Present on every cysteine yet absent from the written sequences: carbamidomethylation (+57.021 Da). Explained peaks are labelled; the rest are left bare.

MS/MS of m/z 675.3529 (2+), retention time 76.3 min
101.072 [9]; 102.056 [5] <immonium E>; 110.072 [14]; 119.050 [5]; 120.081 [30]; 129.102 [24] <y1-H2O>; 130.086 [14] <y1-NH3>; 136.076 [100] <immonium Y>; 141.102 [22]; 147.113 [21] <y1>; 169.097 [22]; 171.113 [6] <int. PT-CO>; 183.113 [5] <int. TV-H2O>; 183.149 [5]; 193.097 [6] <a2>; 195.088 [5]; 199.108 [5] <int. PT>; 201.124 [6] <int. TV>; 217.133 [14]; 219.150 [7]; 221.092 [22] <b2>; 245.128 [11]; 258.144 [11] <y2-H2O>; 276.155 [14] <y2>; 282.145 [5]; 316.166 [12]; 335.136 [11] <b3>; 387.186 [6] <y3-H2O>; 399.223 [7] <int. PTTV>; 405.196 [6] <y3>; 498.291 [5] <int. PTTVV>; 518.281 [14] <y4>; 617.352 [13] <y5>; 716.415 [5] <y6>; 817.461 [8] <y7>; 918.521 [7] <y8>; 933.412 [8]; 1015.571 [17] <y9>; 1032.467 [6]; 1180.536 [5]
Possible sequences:
1. YGNPTTVVLEEK - near certain
Mods: none; Monoisotopic mass: 1348.6874 Da; Explained intensity: 65%; Bonds covered: 10 of 11; Neutral mass: 1348.691 Da

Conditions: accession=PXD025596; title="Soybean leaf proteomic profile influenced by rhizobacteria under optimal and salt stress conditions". The biological material was derived from Glycine max. Experimental condition: material: leaf; setting: growth chamber, vermiculite; time: 28 days after planting. The protease used was trypsin. Spectrometer: Q Exactive HF.